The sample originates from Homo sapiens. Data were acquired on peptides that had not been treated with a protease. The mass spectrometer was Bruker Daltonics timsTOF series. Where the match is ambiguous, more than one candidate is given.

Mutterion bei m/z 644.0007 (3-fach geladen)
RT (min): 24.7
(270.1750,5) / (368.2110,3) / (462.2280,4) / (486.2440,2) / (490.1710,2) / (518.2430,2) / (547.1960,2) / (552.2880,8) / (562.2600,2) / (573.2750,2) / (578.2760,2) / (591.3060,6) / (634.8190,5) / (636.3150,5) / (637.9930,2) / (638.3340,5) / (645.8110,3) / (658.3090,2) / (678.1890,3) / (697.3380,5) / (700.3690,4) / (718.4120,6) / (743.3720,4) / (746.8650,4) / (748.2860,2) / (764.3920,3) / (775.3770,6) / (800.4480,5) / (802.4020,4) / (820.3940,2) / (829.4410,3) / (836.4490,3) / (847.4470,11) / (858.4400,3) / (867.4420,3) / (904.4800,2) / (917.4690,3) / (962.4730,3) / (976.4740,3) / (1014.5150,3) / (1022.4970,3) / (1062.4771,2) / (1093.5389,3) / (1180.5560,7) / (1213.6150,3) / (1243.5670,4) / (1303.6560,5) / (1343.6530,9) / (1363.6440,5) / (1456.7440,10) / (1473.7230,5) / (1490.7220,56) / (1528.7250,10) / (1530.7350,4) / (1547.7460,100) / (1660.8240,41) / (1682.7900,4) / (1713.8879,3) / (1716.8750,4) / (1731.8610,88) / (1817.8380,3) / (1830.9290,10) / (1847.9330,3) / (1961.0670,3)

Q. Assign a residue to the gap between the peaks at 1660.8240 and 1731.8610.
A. Spacing 71.0370 -> alanine (A), residue mass 71.0371.

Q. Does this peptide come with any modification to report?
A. Nope.

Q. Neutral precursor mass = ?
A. 1928.980 Da, calculated as (m/z − 1.00728) × 3.

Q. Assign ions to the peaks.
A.
  462.23 y3
  718.41 y5
  847.45 y6
  962.47 y7
  1093.54 y8
  1180.56 y9
  697.34 y12^2
  1490.72 y13
  1547.75 y14
  1660.82 y15
  1731.86 y16
  1830.93 y17
  270.18 b3
  829.44 y6-H2O
  1473.72 y13-NH3
  1530.74 y14-NH3
  637.99 precursor-H2O^3
  638.33 precursor-NH3^3

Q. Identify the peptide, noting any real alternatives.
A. VVALGPGGVSMDEKKKEW (99%)

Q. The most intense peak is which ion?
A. The peak at m/z 1547.7460 is assigned to y14, which represents the last 14 residues (GPGGVSMDEKKKEW), charge 1+.